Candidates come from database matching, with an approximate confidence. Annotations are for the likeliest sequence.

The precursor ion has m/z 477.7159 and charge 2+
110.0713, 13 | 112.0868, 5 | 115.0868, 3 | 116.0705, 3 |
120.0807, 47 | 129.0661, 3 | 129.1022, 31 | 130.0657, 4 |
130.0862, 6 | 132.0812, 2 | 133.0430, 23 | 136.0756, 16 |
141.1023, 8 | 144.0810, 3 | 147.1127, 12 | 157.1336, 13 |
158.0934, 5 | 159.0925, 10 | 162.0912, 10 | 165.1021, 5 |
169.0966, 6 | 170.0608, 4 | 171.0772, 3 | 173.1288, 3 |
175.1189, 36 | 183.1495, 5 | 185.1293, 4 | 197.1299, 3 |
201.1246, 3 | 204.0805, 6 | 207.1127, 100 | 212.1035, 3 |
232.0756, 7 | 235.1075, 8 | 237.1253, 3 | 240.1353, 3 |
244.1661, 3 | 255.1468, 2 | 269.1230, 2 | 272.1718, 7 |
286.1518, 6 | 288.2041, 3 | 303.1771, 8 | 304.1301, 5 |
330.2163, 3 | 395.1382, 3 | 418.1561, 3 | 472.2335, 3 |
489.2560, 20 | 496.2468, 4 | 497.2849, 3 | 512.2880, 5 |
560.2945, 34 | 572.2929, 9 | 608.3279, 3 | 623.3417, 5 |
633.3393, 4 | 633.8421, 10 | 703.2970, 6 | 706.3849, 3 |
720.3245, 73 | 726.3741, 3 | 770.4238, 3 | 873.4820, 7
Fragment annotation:
m/z 175.1189: y1
m/z 303.1771: y2
m/z 489.2560: y3
m/z 560.2945: y4
m/z 720.3245: y5
m/z 235.1075: b2
m/z 395.1382: b3
m/z 158.0934: y1-17
m/z 286.1518: y2-17
m/z 472.2335: y3-17
m/z 703.2970: y5-17
m/z 207.1127: a2
m/z 204.0805: int. C[Carbamidomethyl]A-28
m/z 232.0756: int. C[Carbamidomethyl]A
m/z 418.1561: int. C[Carbamidomethyl]AW
m/z 112.0868: immonium R-17
m/z 120.0807: immonium F
m/z 133.0430: immonium C(cam)
m/z 159.0925: immonium W
Leading candidate: SFC[Carbamidomethyl]AWQR
Confidence in the match: almost certain
Mods: carbamidomethylation on C3
Error: -0.5 ppm
Observed mass: 953.417 Da

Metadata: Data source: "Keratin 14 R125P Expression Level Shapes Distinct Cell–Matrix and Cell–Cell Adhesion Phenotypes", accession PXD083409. The sample was prepared from Homo sapiens. Sample details: material: integrin adhesion complexes from keratinocytes; time: 72 h culture; extract: DTBP-crosslinked integrin adhesion complex isolation, in-gel trypsin digestion. The sample was digested using trypsin. The mass spectrometer was Q Exactive HF.